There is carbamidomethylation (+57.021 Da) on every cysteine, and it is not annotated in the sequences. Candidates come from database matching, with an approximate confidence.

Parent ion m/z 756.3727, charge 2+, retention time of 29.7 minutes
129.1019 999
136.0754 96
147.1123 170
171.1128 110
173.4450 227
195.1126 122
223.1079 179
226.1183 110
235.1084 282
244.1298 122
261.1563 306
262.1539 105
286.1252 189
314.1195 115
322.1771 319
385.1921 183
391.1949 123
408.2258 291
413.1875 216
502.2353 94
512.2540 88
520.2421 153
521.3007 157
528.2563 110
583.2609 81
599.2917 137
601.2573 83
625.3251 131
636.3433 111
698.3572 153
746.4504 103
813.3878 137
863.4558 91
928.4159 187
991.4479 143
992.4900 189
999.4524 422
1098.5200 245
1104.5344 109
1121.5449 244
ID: DFKEENLDIFNK (prob. 99%)
Formula: C68H102N16O23; Precursor error: +0.3 ppm; Share of listed intensity explained: 50%; Backbone bonds with an ion: 9 of 11; Protein match: Release factor glutamine methyltransferase (prmC, Q8R619); Protein positions: 51-62; Observed mass: 1510.731 Da; Residues the ladder does not order: D1-F2, N6-L7
Identified fragments: 129.1019 (y1-18); 147.1123 (y1); 235.1084 (a2); 244.1298 (y2-17); 261.1563 (y2); 391.1949 (b3); 408.2258 (y3); 502.2353 (b4-18); 520.2421 (b4); 521.3007 (y4); 625.3251 (y10(2+)); 636.3433 (y5); 863.4558 (y7); 991.4479 (b8); 992.4900 (y8); 1104.5344 (b9); 1121.5449 (y9)

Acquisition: The biological source of the sample is Fusobacterium nucleatum subsp. nucleatum ATCC 23726. Experimental condition: strain: ATCC 23726. The digest was prepared with trypsin. Mass spectrometer Orbitrap Fusion, fragmentation HCD.